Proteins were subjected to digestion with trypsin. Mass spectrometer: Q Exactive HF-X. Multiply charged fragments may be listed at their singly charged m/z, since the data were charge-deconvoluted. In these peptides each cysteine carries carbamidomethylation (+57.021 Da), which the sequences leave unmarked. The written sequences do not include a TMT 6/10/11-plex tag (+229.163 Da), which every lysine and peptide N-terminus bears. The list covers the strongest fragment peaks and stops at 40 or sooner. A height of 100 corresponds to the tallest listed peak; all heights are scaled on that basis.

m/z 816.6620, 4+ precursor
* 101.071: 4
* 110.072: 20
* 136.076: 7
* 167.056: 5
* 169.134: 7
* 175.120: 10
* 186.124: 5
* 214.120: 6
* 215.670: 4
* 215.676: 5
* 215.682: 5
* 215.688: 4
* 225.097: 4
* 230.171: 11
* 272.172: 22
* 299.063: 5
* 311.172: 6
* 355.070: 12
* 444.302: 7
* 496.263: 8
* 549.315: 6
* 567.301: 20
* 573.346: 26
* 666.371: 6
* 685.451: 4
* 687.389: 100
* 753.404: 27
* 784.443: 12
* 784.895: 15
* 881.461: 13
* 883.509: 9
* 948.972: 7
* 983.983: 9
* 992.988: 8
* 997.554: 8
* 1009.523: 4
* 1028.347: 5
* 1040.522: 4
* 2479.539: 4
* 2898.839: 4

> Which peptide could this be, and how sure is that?
TLENPVNVYNPSHSDSLASQQSVASHPR (99%)

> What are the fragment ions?
imm Q: 101.071
imm H: 110.072
imm Y: 136.076
y1: 175.120
VN-CO internal: 186.124
VN internal: 214.120
SH internal: 225.097
cleaved tag: 230.171
y2: 272.172
NPV internal: 311.172
b2: 444.302
y4: 496.263
y5: 567.301
b3: 573.346
y6: 666.371
b4: 687.389
y7: 753.404
b5: 784.443
y8: 881.461
b6: 883.509
b15++: 948.972
b16-NH3++: 983.983
b7: 997.554
y9: 1009.523
b17-NH3++: 1040.522

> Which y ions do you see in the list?
y1, y2, y4, y5, y6, y7, y8 and y9.

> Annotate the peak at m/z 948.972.
mz=948.972; ion=b15++; description=the first 15 residues (TLENPVNVYNPSHSD), charge 2+

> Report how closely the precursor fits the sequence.
By calculation the m/z is 816.6615, which means an error of +0.6 ppm.

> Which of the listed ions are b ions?
b2, b3, b4, b5, b6, b7 and b15.